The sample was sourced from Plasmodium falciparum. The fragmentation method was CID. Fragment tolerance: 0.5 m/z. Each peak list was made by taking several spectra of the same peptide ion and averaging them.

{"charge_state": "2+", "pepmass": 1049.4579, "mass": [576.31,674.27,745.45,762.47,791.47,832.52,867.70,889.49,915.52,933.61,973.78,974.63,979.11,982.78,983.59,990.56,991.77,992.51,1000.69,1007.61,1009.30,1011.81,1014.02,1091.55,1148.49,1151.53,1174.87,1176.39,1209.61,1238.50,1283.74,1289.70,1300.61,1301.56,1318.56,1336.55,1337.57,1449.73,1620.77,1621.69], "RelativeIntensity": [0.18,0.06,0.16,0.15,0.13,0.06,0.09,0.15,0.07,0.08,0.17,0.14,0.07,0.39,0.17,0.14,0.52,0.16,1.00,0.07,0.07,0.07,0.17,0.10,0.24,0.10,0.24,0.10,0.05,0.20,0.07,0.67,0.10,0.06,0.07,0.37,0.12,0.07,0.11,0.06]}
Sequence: NYSLGNLSTGTTSQGSTS(+79.97)SR [30%]; NYSLGNLSTGTTSQGSTSS(+79.97)R [30%]; NYSLGNLSTGTTSQGS(+79.97)TSSR [20%]; NYSLGNLSTGTTSQGST(+79.97)SSR [15%]
Interpreted peaks for the first candidate: y6 (674.27), y8 (889.49), y10 (1091.55), y11 (1148.49), y13 (1336.55), y14 (1449.73), y16 (1620.77), y17^2+ (867.70), y19^2+ (992.51), b7 (762.47), b10 (1007.61), b12 (1209.61), y6-H3PO4 (576.31), y8-H3PO4 (791.47), y12-H3PO4 (1151.53), y13-H3PO4 (1238.50), y13-H2O (1318.56), b7-NH3 (745.45), b8-NH3 (832.52), b9-NH3 (933.61), y9 or b10-NH3 (990.56), precursor-H3PO4^2+ (1000.69), y13 isotope (1337.57), y16 isotope (1621.69)